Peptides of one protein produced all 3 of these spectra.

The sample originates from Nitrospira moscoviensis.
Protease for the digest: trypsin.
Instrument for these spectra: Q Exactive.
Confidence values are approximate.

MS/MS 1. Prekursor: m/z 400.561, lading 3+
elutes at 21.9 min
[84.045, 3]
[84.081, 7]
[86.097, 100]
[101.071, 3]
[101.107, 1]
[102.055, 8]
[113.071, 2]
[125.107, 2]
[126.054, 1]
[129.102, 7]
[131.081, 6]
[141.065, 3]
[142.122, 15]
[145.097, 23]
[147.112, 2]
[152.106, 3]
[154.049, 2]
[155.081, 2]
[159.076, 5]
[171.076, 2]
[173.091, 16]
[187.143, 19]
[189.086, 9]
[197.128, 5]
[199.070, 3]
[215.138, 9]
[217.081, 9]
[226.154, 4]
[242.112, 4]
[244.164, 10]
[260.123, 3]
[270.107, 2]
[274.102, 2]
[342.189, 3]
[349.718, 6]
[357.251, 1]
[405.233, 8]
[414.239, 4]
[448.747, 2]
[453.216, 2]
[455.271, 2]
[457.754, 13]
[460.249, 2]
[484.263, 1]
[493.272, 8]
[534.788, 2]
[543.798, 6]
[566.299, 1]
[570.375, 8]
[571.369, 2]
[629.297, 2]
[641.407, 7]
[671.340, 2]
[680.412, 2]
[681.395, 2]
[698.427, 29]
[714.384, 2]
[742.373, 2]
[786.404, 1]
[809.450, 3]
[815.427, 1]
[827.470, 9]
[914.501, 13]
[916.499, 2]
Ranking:
1. ITASEGAGRLPK (prob. 0.99)
Fragment ions: 86.097: immonium L/I | 698.427: y7 | 145.097: TA-CO internal | 187.143: a2 | 173.091: TA internal | 457.754: y9²⁺ | 914.501: y9 | 244.164: y2 | 827.470: y8 | 217.081: SE internal | 215.138: b2 | 189.086: SE-CO internal | 493.272: y10²⁺ | 405.233: y8-H2O²⁺ | 570.375: y5 | 102.055: immonium E | 84.081: immonium K-NH3 | 641.407: y6 | 129.102: y1-H2O | 349.718: y7²⁺ | 543.798: y11²⁺ | 131.081: AS-CO internal | 159.076: AS internal | 197.128: b2-H2O | 226.154: y2-H2O | 414.239: y8²⁺ | 242.112: TAS-H2O internal | 199.070: SE-H2O internal | 84.045: immonium E-H2O | 141.065: AS-H2O internal | 260.123: TAS internal | 342.189: GAGR internal | 147.112: y1 | 534.788: y11-H2O²⁺ | 681.395: y7-NH3 | 448.747: y9-H2O²⁺ | 274.102: SEG internal | 155.081: TA-H2O internal | 484.263: y10-H2O²⁺ | 357.251: y3 | 101.107: immonium K

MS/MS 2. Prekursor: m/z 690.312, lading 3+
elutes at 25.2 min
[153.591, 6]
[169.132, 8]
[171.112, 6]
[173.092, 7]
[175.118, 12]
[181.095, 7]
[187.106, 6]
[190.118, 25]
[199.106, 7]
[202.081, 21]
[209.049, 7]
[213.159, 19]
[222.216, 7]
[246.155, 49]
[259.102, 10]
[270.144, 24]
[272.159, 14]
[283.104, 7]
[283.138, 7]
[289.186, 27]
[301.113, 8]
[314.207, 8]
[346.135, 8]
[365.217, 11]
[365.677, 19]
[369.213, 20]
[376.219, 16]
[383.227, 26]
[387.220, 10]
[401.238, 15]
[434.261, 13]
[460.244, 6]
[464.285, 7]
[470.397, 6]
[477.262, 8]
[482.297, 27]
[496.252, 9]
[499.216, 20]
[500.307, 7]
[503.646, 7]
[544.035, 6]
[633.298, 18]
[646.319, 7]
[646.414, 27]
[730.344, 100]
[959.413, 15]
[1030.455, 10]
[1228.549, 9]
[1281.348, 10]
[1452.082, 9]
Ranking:
1. NSGSPVNGQPTANDPGQSDAR (prob. 0.99)
Fragment ions: 730.344: y7 | 246.155: y2 | 270.144: PTA internal | 202.081: b2 | 499.216: PTAND internal | 365.677: y7²⁺ | 633.298: y6 | 959.413: y9 | 175.118: y1 | 259.102: b3 | 1030.455: y10 | 1228.549: y12 | 496.252: PVNGQ internal | 346.135: b4 | 301.113: AND internal | 283.138: GQP internal | 181.095: y3²⁺

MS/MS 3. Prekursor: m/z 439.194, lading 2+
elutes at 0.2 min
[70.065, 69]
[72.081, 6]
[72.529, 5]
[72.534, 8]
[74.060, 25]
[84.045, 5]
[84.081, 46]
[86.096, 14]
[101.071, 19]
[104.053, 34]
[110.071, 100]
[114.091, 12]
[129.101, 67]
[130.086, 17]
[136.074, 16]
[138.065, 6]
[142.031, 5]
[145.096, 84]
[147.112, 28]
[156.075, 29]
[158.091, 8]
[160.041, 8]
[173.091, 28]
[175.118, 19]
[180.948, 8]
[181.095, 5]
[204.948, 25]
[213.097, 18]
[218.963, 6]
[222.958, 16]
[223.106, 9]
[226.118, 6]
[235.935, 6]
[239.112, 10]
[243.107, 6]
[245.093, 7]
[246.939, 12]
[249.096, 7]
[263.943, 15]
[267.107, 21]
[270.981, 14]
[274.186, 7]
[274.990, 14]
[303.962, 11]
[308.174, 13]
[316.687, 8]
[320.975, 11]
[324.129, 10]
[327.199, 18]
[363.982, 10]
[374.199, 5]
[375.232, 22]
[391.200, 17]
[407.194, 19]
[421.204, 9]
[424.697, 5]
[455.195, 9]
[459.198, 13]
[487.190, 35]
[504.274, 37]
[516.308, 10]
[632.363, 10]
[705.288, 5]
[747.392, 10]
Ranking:
1. HEGYPM[+15.9949]K (prob. 0.95)
Fragment ions: 110.071: immonium H | 70.065: immonium P | 129.101: y1-H2O | 84.081: immonium K-NH3 | 487.190: b4 | 104.053: immonium M | 147.112: y1 | 267.107: b2 | 407.194: precursor-CH4SO²⁺ | 327.199: y3-CH4SO | 391.200: y3 | 130.086: y1-NH3 | 136.074: immonium Y | 459.198: a4 | 239.112: a2 | 324.129: b3 | 249.096: b2-H2O | 84.045: immonium E-H2O
Likely co-fragmented peptide: MDKETVR, charge 2, m/z 439.72; its peaks: 175.118: y1 | 274.186: y2 | 375.232: y3 | 504.274: y4 | 632.363: y5 | 747.392: y6

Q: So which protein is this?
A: Uncharacterized protein (NITMOv2_0568, A0A0K2G824).

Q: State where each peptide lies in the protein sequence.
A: HEGYPMK (31-37), NSGSPVNGQPTANDPGQSDAR (38-58), ITASEGAGRLPK (86-97).

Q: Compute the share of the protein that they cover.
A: 33% of the protein: 40 of 122 residues.